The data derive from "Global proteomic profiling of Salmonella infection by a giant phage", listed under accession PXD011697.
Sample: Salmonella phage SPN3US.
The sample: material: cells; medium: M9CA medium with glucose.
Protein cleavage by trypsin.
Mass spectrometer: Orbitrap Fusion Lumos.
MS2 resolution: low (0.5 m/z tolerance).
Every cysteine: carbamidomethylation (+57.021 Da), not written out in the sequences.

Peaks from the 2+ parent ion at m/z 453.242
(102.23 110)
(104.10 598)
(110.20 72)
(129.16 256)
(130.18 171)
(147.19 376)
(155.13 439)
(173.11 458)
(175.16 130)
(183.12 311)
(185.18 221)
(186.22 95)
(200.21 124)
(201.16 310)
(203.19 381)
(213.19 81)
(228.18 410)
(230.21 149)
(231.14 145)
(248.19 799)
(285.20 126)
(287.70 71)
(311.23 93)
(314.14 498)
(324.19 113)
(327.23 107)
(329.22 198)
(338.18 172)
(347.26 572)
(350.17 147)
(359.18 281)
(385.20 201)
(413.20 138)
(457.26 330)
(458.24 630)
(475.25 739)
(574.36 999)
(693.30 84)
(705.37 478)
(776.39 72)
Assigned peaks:
104.10	immonium M
129.16	y_1-H2O
147.19	y_1
173.11	a_2
183.12	b_2-H2O
201.16	b_2
230.21	y_2-H2O
248.19	y_2
287.70	y_5++
314.14	b_3-H2O
329.22	y_3-H2O
347.26	y_3
413.20	b_4-H2O
475.25	y_4
574.36	y_5
705.37	y_6
776.39	y_7
Likeliest peptide: EAMVQVTK
Confidence: 99%
Mods: none | Calculated monoisotopic mass: 904.4688 Da | Explained intensity: 60% | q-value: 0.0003 | Protein match: Uncharacterized protein (SPN3US_0031, G5DEC4) | Precursor neutral mass: 904.469 Da | Residues the ladder does not order: none